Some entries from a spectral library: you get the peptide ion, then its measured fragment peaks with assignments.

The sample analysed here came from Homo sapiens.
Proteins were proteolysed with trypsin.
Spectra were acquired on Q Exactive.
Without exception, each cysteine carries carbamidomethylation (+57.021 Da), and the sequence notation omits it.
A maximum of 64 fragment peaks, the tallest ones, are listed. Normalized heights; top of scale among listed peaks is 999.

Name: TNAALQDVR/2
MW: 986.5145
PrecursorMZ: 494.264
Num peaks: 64
129.102 44
141.102 44
169.097 28
175.119 36 y1
188.091 30
205.118 37
216.098 50 b2
274.187 111 y2
276.155 26
284.124 33
287.135 40 b3
304.172 30
313.150 40
355.159 32
378.698 48
417.244 52
446.224 76
456.742 47
477.249 33
484.242 29
486.245 25
488.283 95
501.267 88
502.250 177
517.277 81 y4
559.272 130
574.295 72
588.301 60
599.313 40 b6
603.298 87
609.296 40
616.292 46
617.326 106
629.358 45
630.356 281 y5
659.336 84
669.315 56
685.314 76
687.332 129
689.321 62
695.276 38
701.393 386 y6
705.377 231
716.379 68
730.410 53
744.388 119
756.389 52
760.357 315
772.432 426 y7
784.383 86
794.340 98
797.405 34
802.392 26
803.380 57
815.424 174
820.404 657
824.389 26
852.412 51
865.377 47
869.432 97
870.413 47
873.430 138
874.403 32
891.441 999
Confidence: 99%

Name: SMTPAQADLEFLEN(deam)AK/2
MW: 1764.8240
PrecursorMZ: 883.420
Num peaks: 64
169.097 16 int(PA)
179.037 24
191.085 40 a2
192.999 15
199.181 14
210.025 182
211.009 330
218.150 22 y2
219.080 62 b2
233.149 26
252.134 18
269.015 35
297.156 71 int(PAQ)
320.127 31 b3
333.176 39 y3
358.161 14 int(DLE)
368.192 26 int(PAQA)
398.204 20 int(TPAQ)
445.011 26
462.220 69 y4
465.207 17
483.219 61 int(PAQAD)
505.231 30 int(DLEF)
540.233 28
553.261 20
575.303 89 y5
596.301 28 int(PAQADL)
611.295 18
630.808 84 y11-18^2
639.815 15 y11^2
642.349 14
687.302 27
689.351 32
715.350 54 y13-17^2
722.371 262 y6
723.862 231 y13^2
725.341 70
771.396 18
774.385 46 y14^2
818.399 16
823.449 41
831.443 49
837.463 191
851.416 229 y7
872.413 102
912.536 92
913.525 20
936.536 101
944.529 189
964.503 291 y8
985.500 25
1061.495 33
1079.525 496 y9
1114.542 60
1132.528 59
1150.563 921 y10
1195.634 45
1229.579 124
1260.608 116 y11-18
1261.604 356 y11-17
1278.627 520 y11
1314.620 41
1349.651 591 y12
1446.714 999 y13
Confidence: 99%

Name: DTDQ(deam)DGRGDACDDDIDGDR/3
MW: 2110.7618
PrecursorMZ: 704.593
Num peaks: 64
144.066 32
175.119 35 y1
189.087 59 a2
199.072 32 b2-18
217.083 34 b2
242.150 34
314.099 31 b3-18
335.193 83
347.168 173 y3
371.193 56
440.214 33
446.226 30
462.196 153 y4
464.237 90
541.264 34
546.293 26
563.306 161
575.279 223 y5
629.343 28
630.252 31
662.374 472
669.359 45
688.354 589
690.303 202 y6
732.280 28
745.275 81
759.805 30 y14-18^2
768.804 454 y14^2
789.315 23
805.334 286 y7
814.869 30
816.324 65
826.317 329 y15^2
835.398 38
847.305 97
856.330 48
881.834 149 y16-18^2
890.840 338 y16^2
920.361 396 y8
930.338 26
939.350 179 y17-18^2
943.348 44 b9-18
948.352 999 y17^2
961.342 263 b9
962.315 57
976.352 63
1004.389 49 a10
1014.389 50
1032.389 166 b10
1070.509 47
1077.371 73
1080.398 135 y9
1091.369 154
1151.438 200 y10
1190.444 121
1192.448 35
1199.561 27
1206.401 160
1305.479 99 y12-18
1321.440 224
1323.509 34
1434.521 64
1537.510 152 b14
1549.552 183
Confidence: 99%

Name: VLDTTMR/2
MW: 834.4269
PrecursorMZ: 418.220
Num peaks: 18
175.119 15 y1
185.165 75 a2
213.160 16 b2
289.133 15 y2-17
300.119 11
390.180 13 y3-17
407.208 23 y3
464.230 17
490.241 15 y4-18
508.255 256 y4
576.344 19
579.256 24
605.269 91 y5-18
606.243 12
623.282 999 y5
718.354 61 y6-18
736.366 479 y6
889.373 16
Confidence: 99%

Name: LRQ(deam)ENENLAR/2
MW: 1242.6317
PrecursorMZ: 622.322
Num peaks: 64
129.102 14
158.092 13 y1-17
175.119 83 y1
185.165 31
209.141 28
213.159 14
229.129 23 y2-17
237.134 18
253.166 63 b2-17
270.192 17 b2
358.124 12
443.208 14 b7^2
456.256 25 y4-17
473.281 98 y4
487.247 29
499.750 16 b8^2
500.281 24 a4
528.278 74 b4
541.218 21
548.757 13
557.265 105 y9-17^2
565.779 70 y9^2
582.269 20
585.331 13
602.325 56 y5
604.800 31
605.298 86
613.316 43 prec-18^2
613.813 229 prec-17^2
642.318 52 b5
700.344 20
716.368 216 y6
743.368 71 a6
759.351 23
771.366 259 b6
785.418 26
815.367 57
816.346 17
817.403 36
822.911 28
827.397 60 y7-18
831.404 37
836.537 26
845.413 260 y7
860.403 35
867.386 61 b7-18
868.369 27 b7-17
883.389 47
885.406 668 b7
956.445 163 y8-18
970.493 296 a8
974.454 999 y8
981.480 49
984.501 195
998.485 257 b8
1006.403 259
1013.491 47
1031.505 58
1041.530 394 a9
1052.505 36 b9-17
1069.525 536 b9
1087.551 79
1105.467 79
1113.527 253 y9-17
Confidence: 99%